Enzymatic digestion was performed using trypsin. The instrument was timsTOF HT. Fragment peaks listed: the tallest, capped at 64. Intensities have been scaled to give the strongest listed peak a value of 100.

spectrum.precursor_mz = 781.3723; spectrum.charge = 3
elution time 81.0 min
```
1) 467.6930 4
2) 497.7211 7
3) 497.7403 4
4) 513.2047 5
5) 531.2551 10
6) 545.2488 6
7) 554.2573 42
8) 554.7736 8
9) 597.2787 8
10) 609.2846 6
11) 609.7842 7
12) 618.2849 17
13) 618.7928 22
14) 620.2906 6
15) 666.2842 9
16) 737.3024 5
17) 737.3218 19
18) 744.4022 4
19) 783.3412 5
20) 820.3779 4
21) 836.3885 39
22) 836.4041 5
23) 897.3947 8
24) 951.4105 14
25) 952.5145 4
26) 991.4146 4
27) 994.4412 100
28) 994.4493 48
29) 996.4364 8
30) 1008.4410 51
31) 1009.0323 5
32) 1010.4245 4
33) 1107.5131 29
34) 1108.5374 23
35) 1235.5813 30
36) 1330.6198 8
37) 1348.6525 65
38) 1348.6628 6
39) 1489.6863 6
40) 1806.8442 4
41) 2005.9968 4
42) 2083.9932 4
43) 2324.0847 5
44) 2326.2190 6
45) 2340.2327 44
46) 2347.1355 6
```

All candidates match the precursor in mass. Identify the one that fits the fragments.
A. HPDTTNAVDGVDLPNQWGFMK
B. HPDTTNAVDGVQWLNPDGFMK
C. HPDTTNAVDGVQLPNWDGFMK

C
Per candidate, the matched b and y ions number 8 for A, 10 for B and 15 for C.

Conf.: 99%
Interpreted peaks: 467.6930 (b9-NH3++), 497.7211 (y8++), 545.2488 (b11-H2O++), 554.2573 (b11++), 597.2787 (y5), 609.2846 (b12-H2O++), 609.7842 (b12-NH3++), 618.2849 (b12++), 666.2842 (b6), 737.3218 (b7), 783.3412 (y6), 836.3885 (b8), 897.3947 (y7), 951.4105 (b9), 991.4146 (b10-NH3), 994.4412 (y8), 1008.4410 (b10), 1107.5131 (b11), 1235.5813 (b12), 1330.6198 (b13-H2O), 1348.6525 (b13), 1489.6863 (y13-NH3)